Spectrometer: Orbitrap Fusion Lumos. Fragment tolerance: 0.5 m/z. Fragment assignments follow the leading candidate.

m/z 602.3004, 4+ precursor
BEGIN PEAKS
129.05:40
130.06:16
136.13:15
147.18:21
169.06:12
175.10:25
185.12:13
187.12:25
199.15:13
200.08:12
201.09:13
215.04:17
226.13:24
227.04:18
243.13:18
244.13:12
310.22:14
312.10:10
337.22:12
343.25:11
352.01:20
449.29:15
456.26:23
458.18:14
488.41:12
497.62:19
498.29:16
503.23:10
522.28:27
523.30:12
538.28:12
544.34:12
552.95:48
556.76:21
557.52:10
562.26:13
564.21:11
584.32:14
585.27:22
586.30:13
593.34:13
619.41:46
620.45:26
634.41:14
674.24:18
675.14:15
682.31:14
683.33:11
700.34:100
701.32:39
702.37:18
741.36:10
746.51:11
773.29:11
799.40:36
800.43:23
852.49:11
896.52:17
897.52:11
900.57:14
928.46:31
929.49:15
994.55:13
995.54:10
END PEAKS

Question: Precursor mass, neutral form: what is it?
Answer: The value is 2405.172 Da, the product of (m/z − 1.00728) and 4.

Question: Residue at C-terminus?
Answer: Arginine, R.

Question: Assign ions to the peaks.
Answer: y1 +R 175.10 | y2 +H 312.10 | y4 +PL 522.28 | y5 +P 619.41 | y5²⁺ 310.22 | y6 +T(+79.97) 800.43 | y8 +PP 994.55 | b3 +RGE 343.25 | b4 +L 456.26 | b5 +E 585.27 | b6 +D 700.34 | b7 +V 799.40 | b8 +E 928.46 | y8-H3PO4 896.52 | b6-H2O 682.31 | b13-H2O²⁺ 746.51 | a1 129.05 | y4 iso1 523.30 | b6 iso1 701.32 | b8 iso1 929.49

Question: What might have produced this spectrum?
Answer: RGELEDVELENKPPT(+79.97)PPLHR
Conf.: 0.99
Competing matches: none in contention